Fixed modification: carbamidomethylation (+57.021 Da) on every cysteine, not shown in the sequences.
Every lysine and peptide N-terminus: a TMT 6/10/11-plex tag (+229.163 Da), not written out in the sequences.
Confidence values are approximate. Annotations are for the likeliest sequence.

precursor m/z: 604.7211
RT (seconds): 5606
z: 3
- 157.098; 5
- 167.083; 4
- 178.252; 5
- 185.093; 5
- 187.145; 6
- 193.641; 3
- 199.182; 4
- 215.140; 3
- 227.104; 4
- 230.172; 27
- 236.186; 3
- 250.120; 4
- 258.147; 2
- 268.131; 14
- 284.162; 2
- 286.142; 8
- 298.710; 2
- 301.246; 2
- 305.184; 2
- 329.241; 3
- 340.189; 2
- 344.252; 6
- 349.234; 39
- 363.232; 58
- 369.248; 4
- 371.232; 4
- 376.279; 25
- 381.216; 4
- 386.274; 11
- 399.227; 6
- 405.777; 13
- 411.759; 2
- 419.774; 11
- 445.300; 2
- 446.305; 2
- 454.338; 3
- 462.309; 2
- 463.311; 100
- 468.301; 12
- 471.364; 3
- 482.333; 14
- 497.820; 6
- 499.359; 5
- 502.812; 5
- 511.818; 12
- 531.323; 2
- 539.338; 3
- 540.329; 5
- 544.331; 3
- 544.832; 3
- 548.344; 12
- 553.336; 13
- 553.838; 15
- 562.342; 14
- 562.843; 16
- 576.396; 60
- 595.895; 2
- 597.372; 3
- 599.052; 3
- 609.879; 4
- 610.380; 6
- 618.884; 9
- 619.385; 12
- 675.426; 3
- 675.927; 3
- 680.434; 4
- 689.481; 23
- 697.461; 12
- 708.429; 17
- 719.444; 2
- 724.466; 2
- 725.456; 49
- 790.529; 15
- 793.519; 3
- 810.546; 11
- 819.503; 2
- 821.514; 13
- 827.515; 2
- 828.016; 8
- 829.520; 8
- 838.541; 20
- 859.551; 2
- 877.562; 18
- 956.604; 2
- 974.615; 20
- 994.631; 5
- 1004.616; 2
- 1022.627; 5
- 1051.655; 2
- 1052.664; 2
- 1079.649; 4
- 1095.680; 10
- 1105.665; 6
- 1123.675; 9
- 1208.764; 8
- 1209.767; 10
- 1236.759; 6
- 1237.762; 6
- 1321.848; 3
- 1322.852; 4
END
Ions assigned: y1 (376.279), y2 (463.311), y3 (576.396), y4 (689.481), y5 (790.529), y6 (877.562), y7 (974.615), b1 (386.274), b1 2+ (193.641), b2 (499.359), b3 2+ (298.710), b4 (725.456), b4 2+ (363.232), b5 (838.541), b5 2+ (419.774), b6 2+ (468.301), b7 (1022.627), b7 2+ (511.818), b8 (1123.675), b8 2+ (562.342), b9 (1236.759), b9 2+ (618.884), b10 2+ (675.426), y2-H2O (445.300), y6-H2O (859.551), y7-H2O (956.604), b2-NH3 (482.333), b4-NH3 (708.429), b5-NH3 (821.514), b7-H2O (1004.616), b7-H2O 2+ (502.812), b8-H2O (1105.665), b8-H2O 2+ (553.336), b9-H2O 2+ (609.879), a2 (471.364), a4 (697.461), a5 (810.546), a7 (994.631), a8 (1095.680), a9 (1208.764), int. PS-CO (157.098), int. PS-H2O (167.083), int. PS (185.093), int. TL-CO (187.145), int. TL (215.140), int. PE (227.104), int. PST-H2O (268.131), int. PST (286.142), int. IPE (340.189), int. IPST (399.227), intact tag (230.172), b8-H2O 2+ iso1 (553.838), b8 2+ iso1 (562.843), b9 2+ iso1 (619.385), b10 2+ iso1 (675.927), a9 iso1 (1209.767), b9 iso1 (1237.762)
Shortlist:
#1 RIPEIPSTLISK (confident)
Molecular formula: C77[13C]8H148N18[15N]2O22; Monoisotopic mass: 1811.1286 Da; Mass error: +7.1 ppm; Intensity explained: 79%; Order not fixed by the main ion series: none

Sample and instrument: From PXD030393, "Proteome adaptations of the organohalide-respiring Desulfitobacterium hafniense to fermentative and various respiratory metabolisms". The analysed material came from Desulfitobacterium hafniense DCB-2. Sample conditions: strain: DCB-2; material: cells; extract: OFF-Gel peptide fraction; fraction: 12. The digest was prepared with trypsin. Instrument used: Orbitrap Fusion Lumos. Fragmentation used: HCD.